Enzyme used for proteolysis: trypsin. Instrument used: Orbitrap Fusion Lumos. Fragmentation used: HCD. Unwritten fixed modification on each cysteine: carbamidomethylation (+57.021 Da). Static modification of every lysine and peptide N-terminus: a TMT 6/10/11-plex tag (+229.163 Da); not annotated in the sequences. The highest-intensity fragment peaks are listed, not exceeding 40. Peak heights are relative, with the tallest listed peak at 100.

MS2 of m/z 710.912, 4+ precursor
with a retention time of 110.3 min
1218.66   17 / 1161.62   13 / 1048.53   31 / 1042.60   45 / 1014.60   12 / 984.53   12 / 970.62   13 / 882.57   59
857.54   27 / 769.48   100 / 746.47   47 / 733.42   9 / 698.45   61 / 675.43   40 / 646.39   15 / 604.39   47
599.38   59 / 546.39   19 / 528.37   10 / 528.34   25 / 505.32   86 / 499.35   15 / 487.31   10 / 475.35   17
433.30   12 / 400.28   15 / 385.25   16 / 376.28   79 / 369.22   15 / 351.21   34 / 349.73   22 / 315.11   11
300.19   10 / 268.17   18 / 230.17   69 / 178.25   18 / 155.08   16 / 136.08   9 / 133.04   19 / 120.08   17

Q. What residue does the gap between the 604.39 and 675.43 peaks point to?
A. Gap of 71.04 observed, consistent with residue mass 71.04 for alanine (A).

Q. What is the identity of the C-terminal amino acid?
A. Lysine, written K.

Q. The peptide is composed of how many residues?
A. The peptide has 25 residues.

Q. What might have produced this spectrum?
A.
1. VAQAVALCPGLTIVGGGDSVAAVEK: confident

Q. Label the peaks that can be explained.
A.
mz,ion
376.28,y1 +K
505.32,y2 +E
604.39,y3 +V
675.43,y4 +A
746.47,y5 +A
1218.66,y11
400.28,b2 +VA
528.34,b3 +Q
599.38,b4 +A
698.45,b5 +V
769.48,b6 +A
882.57,b7 +L
1042.60,b8 +C
487.31,y2-H2O
1014.60,a8
155.08,internal PG
268.17,internal PGL
315.11,internal CPG
369.22,internal PGLT
385.25,internal GLTI
133.04,Imm-C(cam)
230.17,intact tag